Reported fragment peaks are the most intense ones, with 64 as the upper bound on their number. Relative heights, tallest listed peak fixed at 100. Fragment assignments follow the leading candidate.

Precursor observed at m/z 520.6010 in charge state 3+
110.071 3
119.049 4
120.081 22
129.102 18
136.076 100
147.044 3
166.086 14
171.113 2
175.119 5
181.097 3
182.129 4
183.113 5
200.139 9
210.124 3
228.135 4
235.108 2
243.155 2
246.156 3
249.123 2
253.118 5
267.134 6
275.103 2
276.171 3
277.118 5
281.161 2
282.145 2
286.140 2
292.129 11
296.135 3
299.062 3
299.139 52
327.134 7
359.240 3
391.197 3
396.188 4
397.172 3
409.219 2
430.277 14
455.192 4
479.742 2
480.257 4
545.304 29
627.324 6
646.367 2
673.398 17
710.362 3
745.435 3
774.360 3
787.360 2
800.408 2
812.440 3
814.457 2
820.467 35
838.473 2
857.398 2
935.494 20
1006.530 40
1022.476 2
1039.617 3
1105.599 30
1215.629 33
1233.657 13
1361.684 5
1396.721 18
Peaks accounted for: 120.081 = imm. F | 136.076 = imm. Y | 171.113 = internal VA | 175.119 = y1 | 200.139 = internal QV-CO | 228.135 = internal QV | 246.156 = y2 | 276.171 = internal FK | 286.140 = internal VAD | 292.129 = internal YQ | 299.139 = a2 | 327.134 = b2 | 359.240 = y3 | 391.197 = internal YQV | 430.277 = y4 | 455.192 = b3 | 545.304 = y5 | 673.398 = y6 | 820.467 = y7 | 935.494 = y8 | 1006.530 = y9 | 1105.599 = y10 | 1233.657 = y11 | 1396.721 = y12
Candidate peptides:
1) YYQVADFKDALAR	0.99
Formula: C72H106N18O21
Theoretical neutral mass: 1558.7780 Da
Mass error: +2.0 ppm
Matched intensity: 71%
Backbone bonds with an ion: 12 of 12
From protein: Ribonuclease T2 (RNASET2, O00584)
Position in protein: 162-174
Protein's organism: Homo sapiens
Measured neutral mass: 1558.781 Da
Apparently also in the isolation window: SAHLAFM(ox)TF [z=2] - 166.086 = y1 | 267.134 = y2 | 296.135 = b3 | 409.219 = b4 | 480.257 = b5 | 627.324 = b6 | 774.360 = b7

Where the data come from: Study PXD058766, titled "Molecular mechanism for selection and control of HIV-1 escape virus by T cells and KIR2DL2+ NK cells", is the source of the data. Organisms in this study: Homo sapiens and Human immunodeficiency virus 1. Experimental condition: strain: CD4.221-C*12:02; material: B lymphoblastoid cells; treatment: HIV-1 NL4-3 PolV472A infection; genotype: virus Pol V472A mutant; time: 3 days post infection; extract: HLA class I peptides (W6/32 immunoprecipitation); fraction: odd fraction pool. The peptides were not produced by a protease digestion step. Analysis was carried out on Q Exactive HF.